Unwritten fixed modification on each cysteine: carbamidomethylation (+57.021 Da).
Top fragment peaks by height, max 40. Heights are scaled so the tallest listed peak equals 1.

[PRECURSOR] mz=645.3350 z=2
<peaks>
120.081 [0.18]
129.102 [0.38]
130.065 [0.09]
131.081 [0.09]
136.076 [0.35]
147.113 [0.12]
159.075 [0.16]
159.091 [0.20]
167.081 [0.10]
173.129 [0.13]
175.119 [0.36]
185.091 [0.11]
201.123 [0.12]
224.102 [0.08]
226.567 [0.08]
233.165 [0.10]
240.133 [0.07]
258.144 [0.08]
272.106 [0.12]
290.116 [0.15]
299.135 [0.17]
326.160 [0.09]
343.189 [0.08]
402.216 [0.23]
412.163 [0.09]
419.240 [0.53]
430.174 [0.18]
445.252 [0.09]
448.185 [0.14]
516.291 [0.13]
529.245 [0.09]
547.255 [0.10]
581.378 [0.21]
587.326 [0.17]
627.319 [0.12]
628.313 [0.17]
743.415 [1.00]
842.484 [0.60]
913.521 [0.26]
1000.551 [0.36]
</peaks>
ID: SAMSAVVGAAAAGAR - 99%
PTMs: none | Chemical formula: C52H92N18O18S | Calculated monoisotopic mass: 1288.6558 Da | Precursor mass error: -0.2 ppm | Matched intensity: 56% | Bonds covered: 9 of 14 | Protein: Pyruvate synthase subunit PorA (Ferpe_1201, H9UCP6) | Species: Fervidobacterium pennivorans | Precursor neutral mass: 1288.655 Da | Peptide ends: one end was not made by the enzyme
Fragment annotation: 175.12 -> y1, 445.25 -> y5, 516.29 -> y6, 587.33 -> y7, 743.42 -> y9, 842.48 -> y10, 913.52 -> y11, 1000.55 -> y12, 159.08 -> b2, 290.12 -> b3, 448.19 -> b5, 547.26 -> b6, 627.32 -> y8-NH3, 272.11 -> b3-H2O, 430.17 -> b5-H2O, 529.25 -> b6-H2O, 628.31 -> b7-H2O, 131.08 -> a2, 240.13 -> SAV-H2O internal, 258.14 -> SAV internal

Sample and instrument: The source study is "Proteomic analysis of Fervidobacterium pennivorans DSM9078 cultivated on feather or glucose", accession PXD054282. Organism(s): Fervidobacterium pennivorans DSM 9078. The sample: strain: DSM 9078; genome: CP003260. For digestion, trypsin was used. Instrument for these spectra: Orbitrap Exploris 480.